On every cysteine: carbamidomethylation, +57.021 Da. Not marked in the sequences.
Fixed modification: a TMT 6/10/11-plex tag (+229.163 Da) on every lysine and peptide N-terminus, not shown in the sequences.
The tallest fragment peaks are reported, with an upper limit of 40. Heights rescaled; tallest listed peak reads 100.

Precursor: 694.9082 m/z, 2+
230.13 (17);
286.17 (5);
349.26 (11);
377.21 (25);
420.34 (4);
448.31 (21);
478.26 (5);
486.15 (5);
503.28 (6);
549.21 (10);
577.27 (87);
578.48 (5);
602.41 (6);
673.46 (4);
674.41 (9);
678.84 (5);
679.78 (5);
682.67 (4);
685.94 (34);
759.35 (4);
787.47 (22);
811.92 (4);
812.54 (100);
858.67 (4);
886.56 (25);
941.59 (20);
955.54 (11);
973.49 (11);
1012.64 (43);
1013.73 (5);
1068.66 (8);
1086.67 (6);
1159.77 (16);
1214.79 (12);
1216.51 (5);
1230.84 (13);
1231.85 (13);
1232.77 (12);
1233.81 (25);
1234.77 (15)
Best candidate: FAEPIVSLQR
How sure: secure
Other candidates: n/a
Mods: only the fixed ones
Mass error: -0.6 ppm
Cleavages seen: 9 of 9
Protein's organism: Paratrimastix pyriformis
Measured neutral mass: 1387.802 Da
Peak identities:
230.13 (17) [?];
286.17 (5) [y2-NH3];
349.26 (11) [a1];
377.21 (25) [b1];
420.34 (4) [a2];
448.31 (21) [b2];
478.26 (5) [?];
486.15 (5) [?];
503.28 (6) [y4];
549.21 (10) [a3];
577.27 (87) [b3];
578.48 (5) [?];
602.41 (6) [y5];
673.46 (4) [?];
674.41 (9) [b4];
678.84 (5) [?];
679.78 (5) [?];
682.67 (4) [?];
685.94 (34) [precursor-H2O++];
759.35 (4) [?];
787.47 (22) [b5];
811.92 (4) [?];
812.54 (100) [y7];
858.67 (4) [?];
886.56 (25) [b6];
941.59 (20) [y8];
955.54 (11) [b7-H2O];
973.49 (11) [b7];
1012.64 (43) [y9];
1013.73 (5) [y9 13C];
1068.66 (8) [b8-H2O];
1086.67 (6) [b8];
1159.77 (16) [?];
1214.79 (12) [b9];
1216.51 (5) [?];
1230.84 (13) [?];
1231.85 (13) [?];
1232.77 (12) [?];
1233.81 (25) [?];
1234.77 (15) [?]

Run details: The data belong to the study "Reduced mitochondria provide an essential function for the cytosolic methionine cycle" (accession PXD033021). This one is from Paratrimastix pyriformis. Conditions of this sample: material: cells; tmt channels: differential centrifugation subcellular fractions (LOPIT). Protease for the digest: trypsin. The instrument was Orbitrap Fusion, and the fragmentation method was CID. The fragment scans are low resolution (about ±0.5 m/z).